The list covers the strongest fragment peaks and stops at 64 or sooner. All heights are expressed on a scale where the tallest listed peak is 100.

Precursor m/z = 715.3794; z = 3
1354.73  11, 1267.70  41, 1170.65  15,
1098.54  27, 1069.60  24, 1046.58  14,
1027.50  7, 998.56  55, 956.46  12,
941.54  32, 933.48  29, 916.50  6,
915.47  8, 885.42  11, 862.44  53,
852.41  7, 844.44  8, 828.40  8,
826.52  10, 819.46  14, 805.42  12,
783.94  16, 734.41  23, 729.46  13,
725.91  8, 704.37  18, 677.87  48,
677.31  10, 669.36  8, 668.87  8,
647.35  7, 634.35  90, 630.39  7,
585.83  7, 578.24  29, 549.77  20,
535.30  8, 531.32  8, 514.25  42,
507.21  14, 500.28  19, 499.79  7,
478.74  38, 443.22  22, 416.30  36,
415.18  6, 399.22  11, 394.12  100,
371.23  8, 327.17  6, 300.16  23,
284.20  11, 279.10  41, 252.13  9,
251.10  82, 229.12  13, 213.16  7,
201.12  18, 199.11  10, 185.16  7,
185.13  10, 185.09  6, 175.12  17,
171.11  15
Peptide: DYDLAVLSPTAGPDVVDIRK
ID confidence: near certain
Formula: C95H154N24O32 | Matched intensity: 69% | Cleavages seen: 15 of 19 | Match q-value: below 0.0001 | Protein match: Citrate synthase (Pden_3716, A1B8D9) | Location: 15-34 | Taxon: Paracoccus denitrificans | Residues whose order the peaks leave open: D1-Y2, P13-D14, I18-K20
Fragment annotation: 416.30 y_3+; 531.32 y_4+; 630.39 y_5+; 729.46 y_6+; 941.54 y_8+; 998.56 y_9+; 499.79 y_9++; 1069.60 y_10+; 535.30 y_10++; 1170.65 y_11+; 585.83 y_11++; 1267.70 y_12+; 634.35 y_12++; 1354.73 y_13+; 677.87 y_13++; 734.41 y_14++; 783.94 y_15++; 819.46 y_16++; 279.10 b_2+; 394.12 b_3+; 507.21 b_4+; 578.24 b_5+; 677.31 b_6+; 668.87 y_13-H2O++; 956.46 b_9-H2O+; 251.10 a_2+; 171.11 AV internal; 185.09 SP internal; 185.13 LA internal; 185.16 VL-CO internal; 199.11 PT internal; 201.12 LS internal; 213.16 VL internal; 229.12 DL internal; 284.20 LAV internal; 300.16 DLA internal; 327.17 PTAG internal; 371.23 AVLS internal; 399.22 DLAV internal; 669.36 y_13-H2O++ isotope

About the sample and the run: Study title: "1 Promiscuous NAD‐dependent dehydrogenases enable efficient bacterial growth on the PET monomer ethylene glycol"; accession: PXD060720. The biological material was derived from Paracoccus denitrificans SD1. Experimental condition: material: cells. Proteolysis: trypsin. Acquisition: HCD on Orbitrap Exploris 480.